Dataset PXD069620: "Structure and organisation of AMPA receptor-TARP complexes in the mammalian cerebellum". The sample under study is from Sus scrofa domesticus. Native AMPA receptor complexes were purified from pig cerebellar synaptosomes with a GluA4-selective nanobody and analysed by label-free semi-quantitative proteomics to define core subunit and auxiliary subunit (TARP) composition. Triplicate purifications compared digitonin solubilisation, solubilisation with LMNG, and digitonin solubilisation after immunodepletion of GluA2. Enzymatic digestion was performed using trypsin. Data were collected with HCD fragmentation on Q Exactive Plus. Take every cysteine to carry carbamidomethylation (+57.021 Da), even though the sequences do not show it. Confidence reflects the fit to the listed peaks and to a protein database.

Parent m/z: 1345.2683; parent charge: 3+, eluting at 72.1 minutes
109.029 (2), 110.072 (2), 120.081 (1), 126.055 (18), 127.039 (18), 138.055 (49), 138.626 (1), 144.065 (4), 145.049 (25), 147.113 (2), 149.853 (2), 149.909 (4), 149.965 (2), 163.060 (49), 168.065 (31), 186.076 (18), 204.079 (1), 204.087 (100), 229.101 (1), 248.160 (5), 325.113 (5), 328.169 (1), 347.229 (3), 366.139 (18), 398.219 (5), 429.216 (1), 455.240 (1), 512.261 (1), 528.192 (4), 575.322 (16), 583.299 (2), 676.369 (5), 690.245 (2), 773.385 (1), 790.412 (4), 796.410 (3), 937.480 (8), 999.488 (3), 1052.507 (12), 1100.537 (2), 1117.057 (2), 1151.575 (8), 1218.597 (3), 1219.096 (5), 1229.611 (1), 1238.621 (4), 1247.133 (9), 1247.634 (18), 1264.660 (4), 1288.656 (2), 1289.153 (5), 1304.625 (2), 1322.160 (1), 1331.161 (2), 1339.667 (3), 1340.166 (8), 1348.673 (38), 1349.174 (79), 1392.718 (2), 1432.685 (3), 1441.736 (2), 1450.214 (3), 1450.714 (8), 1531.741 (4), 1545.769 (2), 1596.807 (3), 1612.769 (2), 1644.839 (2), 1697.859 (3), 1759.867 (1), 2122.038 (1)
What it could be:
- FIHGGAN[Glycan:HexNAc2Hex7]VTGFQLVDFNTPMVTK (probable, 90%)
Molecular formula: C172H269N31O77S; Theoretical neutral mass: 4032.7807 Da; Precursor mass error: +0.6 ppm; Residues whose order the peaks leave open: F1-I2, N7-V8, G10-F11, P19-M20
Fragment annotation: HexNAc oxonium = 204.09 | Y1^2+ 13C = 1349.17 | HexNAc fragment oxonium = 138.06 | Y1^2+ = 1348.67 | HexNAc-2H2O oxonium = 168.07 | HexNAc-H2O oxonium = 186.08 | y11-17 = 1247.63 | HexHexNAc oxonium = 366.14 | y5 = 575.32 | y9 = 1052.51 | Y0^2+ = 1247.13 | Y2^2+ 13C = 1450.71 | y8 = 937.48 | y10 = 1151.58 | b3 = 398.22 | y2 = 248.16 | y6 = 676.37 | HexNAc fragment oxonium = 144.07 | y7 = 790.41 | y11 = 1264.66 | Hex2HexNAc oxonium = 528.19 | b8 = 796.41 | Y2^2+ = 1450.21 | b19-18^2+ = 999.49 | y15 = 1697.86 | y14 = 1596.81 | y3 = 347.23 | b6 = 583.30 | y12 = 1392.72 | y1 = 147.11 | y21^2+ = 1117.06 | immonium H = 110.07 | internal PM = 229.10 | internal PMV = 328.17 | b12 = 1229.61 | immonium F = 120.08 | y7-17 = 773.39 | b5 = 512.26 | internal TPMV = 429.22 | b4 = 455.24